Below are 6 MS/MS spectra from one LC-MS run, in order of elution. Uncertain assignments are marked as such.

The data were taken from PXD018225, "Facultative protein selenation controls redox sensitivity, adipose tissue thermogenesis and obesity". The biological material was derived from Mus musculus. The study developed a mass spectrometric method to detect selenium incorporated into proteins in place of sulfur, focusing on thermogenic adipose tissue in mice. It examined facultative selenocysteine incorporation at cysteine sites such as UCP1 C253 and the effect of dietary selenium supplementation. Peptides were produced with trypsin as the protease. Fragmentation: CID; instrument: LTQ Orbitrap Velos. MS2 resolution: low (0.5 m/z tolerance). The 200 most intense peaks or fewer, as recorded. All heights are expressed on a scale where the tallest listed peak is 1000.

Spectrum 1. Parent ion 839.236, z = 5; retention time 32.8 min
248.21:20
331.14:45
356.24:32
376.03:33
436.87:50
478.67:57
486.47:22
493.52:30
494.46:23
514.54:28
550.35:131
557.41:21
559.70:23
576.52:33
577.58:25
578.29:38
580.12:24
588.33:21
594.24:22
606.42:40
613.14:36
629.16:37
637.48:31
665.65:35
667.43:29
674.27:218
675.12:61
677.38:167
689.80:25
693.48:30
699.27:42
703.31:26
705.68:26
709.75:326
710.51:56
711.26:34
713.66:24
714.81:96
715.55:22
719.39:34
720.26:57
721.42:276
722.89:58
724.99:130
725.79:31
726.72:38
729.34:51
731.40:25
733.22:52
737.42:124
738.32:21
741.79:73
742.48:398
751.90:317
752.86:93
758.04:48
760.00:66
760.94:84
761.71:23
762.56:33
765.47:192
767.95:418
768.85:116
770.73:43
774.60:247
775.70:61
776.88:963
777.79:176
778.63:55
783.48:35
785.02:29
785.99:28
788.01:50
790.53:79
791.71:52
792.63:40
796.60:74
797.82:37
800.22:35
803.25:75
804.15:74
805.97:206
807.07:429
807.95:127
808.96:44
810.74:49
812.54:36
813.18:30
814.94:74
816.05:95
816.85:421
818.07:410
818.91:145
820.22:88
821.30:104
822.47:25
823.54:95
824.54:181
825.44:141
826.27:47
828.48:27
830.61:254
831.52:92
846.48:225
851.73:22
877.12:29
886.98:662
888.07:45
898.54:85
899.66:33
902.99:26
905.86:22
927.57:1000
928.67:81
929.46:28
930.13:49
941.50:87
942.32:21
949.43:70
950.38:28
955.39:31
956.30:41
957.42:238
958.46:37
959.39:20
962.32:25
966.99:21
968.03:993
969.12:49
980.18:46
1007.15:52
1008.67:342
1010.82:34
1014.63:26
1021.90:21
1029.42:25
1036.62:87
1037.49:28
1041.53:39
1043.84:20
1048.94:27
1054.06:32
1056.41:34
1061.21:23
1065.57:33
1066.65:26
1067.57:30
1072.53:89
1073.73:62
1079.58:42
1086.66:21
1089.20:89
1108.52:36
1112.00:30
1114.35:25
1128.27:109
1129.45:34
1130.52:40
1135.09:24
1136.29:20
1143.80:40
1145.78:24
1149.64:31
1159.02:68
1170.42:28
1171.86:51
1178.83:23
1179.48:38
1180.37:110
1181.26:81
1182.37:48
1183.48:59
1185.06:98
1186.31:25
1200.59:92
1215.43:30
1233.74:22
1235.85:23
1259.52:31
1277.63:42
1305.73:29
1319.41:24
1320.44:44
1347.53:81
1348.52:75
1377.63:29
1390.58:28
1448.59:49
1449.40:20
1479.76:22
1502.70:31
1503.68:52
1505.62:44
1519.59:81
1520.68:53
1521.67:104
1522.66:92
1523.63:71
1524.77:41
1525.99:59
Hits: unassigned

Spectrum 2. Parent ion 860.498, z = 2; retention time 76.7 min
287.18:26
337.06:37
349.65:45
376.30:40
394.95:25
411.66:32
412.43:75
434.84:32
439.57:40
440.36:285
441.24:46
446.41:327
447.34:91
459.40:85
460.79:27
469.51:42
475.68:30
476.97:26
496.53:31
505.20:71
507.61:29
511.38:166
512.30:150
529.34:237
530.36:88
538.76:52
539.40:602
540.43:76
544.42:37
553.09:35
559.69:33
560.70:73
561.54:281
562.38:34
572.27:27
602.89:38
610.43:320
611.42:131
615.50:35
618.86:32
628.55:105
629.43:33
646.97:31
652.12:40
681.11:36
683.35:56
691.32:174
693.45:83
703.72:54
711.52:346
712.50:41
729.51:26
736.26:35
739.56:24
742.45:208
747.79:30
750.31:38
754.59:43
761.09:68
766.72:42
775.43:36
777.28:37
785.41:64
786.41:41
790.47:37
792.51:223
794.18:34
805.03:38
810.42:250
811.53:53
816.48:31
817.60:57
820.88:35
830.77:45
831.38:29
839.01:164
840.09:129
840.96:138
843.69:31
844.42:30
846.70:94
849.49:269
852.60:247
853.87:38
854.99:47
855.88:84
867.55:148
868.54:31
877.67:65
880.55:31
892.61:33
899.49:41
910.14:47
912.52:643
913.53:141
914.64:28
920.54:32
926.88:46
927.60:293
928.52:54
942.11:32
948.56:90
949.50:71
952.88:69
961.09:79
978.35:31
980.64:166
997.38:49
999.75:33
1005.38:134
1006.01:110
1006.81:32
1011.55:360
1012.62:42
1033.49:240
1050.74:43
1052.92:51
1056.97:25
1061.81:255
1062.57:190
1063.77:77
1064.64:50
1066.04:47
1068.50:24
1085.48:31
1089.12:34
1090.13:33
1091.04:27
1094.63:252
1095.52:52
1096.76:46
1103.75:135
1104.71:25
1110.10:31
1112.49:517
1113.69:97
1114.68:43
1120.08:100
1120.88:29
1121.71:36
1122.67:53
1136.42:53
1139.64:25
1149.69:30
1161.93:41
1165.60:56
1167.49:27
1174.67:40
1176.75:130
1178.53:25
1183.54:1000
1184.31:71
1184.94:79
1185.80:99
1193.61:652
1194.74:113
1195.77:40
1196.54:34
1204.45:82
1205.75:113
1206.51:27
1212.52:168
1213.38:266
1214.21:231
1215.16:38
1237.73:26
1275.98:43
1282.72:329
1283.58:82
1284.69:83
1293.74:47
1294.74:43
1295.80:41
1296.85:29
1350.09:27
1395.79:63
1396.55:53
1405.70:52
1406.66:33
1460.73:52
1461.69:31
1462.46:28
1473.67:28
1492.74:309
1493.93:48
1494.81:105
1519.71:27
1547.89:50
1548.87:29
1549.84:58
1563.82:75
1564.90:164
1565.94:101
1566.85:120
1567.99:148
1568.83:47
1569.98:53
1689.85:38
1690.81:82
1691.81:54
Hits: unidentified

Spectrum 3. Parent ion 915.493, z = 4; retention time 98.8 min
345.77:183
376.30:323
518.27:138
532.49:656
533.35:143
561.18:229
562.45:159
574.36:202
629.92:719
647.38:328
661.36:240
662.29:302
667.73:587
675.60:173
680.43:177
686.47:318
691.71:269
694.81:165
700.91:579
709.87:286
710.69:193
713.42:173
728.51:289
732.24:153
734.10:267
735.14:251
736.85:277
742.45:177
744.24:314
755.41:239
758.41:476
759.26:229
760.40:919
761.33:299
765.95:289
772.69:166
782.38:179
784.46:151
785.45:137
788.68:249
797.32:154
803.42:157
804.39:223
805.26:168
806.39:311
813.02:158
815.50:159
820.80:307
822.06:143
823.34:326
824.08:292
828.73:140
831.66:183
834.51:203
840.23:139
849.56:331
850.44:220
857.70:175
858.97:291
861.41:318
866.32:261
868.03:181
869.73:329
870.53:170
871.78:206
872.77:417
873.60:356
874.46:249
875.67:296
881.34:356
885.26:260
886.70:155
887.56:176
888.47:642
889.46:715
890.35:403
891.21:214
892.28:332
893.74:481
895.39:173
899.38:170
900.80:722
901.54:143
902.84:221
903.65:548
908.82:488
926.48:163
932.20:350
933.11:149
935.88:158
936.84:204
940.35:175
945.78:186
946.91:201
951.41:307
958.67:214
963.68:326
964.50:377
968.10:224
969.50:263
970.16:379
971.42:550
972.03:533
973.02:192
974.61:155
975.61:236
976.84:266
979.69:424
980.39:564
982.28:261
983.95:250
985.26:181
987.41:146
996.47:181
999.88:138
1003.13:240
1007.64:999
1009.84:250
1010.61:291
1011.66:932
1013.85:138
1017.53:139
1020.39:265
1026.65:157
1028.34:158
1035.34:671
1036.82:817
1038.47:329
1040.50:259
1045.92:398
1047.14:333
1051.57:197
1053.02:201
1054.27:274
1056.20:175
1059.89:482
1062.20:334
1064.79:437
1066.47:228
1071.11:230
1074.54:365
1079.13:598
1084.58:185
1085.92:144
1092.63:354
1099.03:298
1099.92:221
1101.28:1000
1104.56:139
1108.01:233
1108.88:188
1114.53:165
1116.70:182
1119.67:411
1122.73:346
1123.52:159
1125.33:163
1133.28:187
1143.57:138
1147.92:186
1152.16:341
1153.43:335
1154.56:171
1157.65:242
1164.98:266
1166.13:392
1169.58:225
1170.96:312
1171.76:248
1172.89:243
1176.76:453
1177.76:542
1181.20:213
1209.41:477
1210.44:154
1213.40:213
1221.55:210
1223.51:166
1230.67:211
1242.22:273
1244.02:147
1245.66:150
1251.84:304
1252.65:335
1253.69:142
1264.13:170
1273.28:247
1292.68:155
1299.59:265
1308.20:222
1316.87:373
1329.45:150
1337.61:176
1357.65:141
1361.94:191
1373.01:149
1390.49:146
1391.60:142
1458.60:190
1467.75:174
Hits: unknown

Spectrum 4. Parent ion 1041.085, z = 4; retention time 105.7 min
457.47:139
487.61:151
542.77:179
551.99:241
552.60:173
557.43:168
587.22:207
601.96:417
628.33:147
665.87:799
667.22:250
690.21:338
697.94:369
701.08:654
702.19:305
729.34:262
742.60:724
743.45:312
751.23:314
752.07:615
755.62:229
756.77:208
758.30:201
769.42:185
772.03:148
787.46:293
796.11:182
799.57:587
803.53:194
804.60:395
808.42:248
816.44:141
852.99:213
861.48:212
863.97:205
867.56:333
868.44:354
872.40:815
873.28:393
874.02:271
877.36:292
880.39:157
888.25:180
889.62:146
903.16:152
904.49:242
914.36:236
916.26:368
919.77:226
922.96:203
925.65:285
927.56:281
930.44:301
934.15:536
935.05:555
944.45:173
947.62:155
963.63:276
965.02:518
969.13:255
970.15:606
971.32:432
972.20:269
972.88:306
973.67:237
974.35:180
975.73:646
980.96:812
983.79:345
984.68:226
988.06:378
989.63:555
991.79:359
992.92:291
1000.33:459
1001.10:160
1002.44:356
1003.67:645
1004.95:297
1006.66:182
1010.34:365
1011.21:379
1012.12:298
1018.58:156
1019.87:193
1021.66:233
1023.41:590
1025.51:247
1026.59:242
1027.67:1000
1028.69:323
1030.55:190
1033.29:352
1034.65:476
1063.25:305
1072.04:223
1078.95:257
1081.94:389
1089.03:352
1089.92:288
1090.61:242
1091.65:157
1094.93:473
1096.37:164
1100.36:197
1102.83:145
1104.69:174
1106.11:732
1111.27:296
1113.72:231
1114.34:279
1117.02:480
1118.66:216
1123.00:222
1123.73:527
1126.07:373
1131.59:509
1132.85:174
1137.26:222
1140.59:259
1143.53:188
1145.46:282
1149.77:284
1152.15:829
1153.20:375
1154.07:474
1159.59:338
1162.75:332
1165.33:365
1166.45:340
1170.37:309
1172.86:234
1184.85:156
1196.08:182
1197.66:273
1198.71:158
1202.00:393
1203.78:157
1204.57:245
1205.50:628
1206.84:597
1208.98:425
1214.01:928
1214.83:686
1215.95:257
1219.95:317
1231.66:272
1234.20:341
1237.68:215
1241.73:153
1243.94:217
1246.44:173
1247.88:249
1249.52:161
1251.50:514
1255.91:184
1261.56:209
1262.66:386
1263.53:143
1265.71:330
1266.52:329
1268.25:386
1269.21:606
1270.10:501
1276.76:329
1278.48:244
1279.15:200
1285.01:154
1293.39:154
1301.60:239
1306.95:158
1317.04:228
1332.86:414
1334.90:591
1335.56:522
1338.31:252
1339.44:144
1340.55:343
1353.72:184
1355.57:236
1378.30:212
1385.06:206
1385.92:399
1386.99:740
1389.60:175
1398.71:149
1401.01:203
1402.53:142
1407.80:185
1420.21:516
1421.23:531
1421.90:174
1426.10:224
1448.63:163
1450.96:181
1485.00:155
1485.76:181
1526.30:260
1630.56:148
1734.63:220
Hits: none found

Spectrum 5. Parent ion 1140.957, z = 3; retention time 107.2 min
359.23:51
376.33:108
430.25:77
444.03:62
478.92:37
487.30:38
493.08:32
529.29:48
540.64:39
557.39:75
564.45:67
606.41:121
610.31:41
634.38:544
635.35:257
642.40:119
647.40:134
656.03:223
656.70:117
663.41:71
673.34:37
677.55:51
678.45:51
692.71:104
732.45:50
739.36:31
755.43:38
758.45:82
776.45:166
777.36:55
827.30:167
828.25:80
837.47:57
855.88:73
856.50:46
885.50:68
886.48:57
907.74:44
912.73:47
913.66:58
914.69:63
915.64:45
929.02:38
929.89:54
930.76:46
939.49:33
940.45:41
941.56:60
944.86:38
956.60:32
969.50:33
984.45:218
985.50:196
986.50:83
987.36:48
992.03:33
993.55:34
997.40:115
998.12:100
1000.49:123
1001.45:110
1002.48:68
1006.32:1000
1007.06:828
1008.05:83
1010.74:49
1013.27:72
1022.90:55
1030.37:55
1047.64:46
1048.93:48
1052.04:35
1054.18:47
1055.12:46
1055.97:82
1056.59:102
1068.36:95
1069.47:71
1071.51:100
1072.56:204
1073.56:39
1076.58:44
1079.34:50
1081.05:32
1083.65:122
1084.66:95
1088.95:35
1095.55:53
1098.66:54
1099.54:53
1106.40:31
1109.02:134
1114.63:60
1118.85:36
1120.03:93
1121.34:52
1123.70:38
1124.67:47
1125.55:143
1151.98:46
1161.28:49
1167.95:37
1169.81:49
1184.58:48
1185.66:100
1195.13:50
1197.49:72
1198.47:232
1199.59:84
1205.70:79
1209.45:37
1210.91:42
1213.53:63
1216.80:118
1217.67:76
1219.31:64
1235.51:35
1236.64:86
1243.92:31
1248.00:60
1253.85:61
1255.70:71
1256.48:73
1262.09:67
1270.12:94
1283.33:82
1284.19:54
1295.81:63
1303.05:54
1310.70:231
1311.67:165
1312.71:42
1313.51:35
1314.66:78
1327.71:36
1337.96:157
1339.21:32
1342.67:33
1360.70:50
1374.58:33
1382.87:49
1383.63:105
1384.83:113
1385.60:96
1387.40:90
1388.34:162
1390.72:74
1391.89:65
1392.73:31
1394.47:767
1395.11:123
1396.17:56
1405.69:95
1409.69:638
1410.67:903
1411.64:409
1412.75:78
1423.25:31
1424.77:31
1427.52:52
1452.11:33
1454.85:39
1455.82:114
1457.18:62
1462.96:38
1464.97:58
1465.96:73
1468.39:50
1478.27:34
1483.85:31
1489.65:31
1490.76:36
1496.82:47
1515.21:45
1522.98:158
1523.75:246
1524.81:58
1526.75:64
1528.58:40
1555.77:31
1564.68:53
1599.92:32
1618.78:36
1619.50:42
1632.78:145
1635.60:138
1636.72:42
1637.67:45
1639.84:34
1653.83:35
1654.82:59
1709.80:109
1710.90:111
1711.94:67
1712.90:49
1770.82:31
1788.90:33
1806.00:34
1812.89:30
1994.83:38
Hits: no peptide assigned

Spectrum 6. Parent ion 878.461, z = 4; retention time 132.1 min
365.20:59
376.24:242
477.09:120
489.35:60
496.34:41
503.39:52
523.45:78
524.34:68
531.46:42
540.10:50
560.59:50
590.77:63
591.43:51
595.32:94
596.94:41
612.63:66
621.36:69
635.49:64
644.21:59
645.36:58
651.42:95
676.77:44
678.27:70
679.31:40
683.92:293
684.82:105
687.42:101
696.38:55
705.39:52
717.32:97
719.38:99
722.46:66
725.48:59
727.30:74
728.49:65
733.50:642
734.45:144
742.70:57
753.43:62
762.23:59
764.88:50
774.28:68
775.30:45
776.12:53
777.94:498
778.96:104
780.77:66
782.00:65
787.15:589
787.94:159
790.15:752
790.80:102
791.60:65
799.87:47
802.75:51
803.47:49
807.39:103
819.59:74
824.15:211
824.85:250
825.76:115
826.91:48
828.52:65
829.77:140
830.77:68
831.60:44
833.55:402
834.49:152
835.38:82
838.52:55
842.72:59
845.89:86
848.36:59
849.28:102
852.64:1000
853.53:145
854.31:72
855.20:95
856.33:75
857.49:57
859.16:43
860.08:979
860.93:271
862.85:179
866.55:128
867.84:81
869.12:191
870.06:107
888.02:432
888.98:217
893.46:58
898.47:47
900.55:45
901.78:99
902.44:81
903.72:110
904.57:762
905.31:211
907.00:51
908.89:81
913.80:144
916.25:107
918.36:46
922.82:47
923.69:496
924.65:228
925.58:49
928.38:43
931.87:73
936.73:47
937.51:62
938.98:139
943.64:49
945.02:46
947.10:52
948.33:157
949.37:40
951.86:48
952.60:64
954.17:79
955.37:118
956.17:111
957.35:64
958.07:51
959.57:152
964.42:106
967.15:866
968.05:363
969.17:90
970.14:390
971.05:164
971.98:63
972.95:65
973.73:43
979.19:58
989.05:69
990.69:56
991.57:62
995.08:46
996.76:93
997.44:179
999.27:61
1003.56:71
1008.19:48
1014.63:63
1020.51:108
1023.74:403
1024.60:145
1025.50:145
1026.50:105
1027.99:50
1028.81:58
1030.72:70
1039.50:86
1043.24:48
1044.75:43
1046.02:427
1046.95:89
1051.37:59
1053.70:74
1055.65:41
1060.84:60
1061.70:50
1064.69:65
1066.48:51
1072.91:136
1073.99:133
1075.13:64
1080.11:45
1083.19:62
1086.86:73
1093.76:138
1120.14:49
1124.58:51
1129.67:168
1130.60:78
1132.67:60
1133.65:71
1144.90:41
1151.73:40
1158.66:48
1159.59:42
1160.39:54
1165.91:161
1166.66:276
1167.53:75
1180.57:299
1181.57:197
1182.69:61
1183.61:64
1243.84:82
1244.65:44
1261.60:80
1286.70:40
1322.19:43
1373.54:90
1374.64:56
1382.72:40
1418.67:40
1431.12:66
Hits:
  [TMT6plex]-EK[TMT6plex]SGMIFDVAEPEDEDVLEEAETIK[TMT6plex] (low)
Fragment matches:
376.24: y(1)
683.92: b(8)++
719.38: y(4)
733.50: b(9)++
790.15: y(5)
833.55: b(11)++
923.69: y(14)++
1023.74: y(16)++
1072.91: y(17)++